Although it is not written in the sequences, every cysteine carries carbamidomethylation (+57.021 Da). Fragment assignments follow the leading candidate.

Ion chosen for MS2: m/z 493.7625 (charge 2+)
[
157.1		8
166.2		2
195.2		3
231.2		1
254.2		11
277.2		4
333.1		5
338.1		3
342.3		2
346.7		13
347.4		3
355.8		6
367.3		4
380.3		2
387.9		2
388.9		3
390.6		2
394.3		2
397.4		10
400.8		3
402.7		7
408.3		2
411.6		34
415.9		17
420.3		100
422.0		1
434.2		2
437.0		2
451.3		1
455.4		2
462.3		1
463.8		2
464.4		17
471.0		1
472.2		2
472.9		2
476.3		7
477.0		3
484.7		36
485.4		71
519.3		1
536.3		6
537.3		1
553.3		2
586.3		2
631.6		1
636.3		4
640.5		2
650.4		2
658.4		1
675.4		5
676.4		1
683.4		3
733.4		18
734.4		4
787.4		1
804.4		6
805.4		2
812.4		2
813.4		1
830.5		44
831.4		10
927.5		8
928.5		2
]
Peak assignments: 254.2 = b2, 277.2 = y2-H2O, 346.7 = b6²⁺, 367.3 = y6²⁺, 411.6 = b7²⁺, 415.9 = y7²⁺, 484.7 = precursor-H2O²⁺, 536.3 = b5, 537.3 = b5 13C, 636.3 = y5, 675.4 = b6-NH3, 676.4 = b6-NH3 13C, 733.4 = y6, 734.4 = y6 13C, 804.4 = b7-NH3, 805.4 = b7-NH3 13C, 830.5 = y7, 831.4 = y7 13C
Best hit: RPPGQREF (secure)
PTMs: none; Molecular formula: C43H67N15O12; Monoisotopic mass: 985.5094 Da; Precursor error: +1.1 ppm; Share of listed intensity explained: 42%; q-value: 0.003; Protein match: Complement C1r subcomponent-like protein (C1RL, Q9NZP8); Residues: 121-128; Protein's organism: Homo sapiens; Stretches of unproven order: G4-Q5

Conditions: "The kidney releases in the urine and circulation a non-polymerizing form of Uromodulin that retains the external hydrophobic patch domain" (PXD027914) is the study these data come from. The biological source of the sample is Homo sapiens. Recorded for this sample: method: Orbitrap Fusion Lumos, chymotrypsin digest, CID. Digestion was done with chymotrypsin. Fragmented by CID. MS2 resolution: low (0.5 m/z tolerance).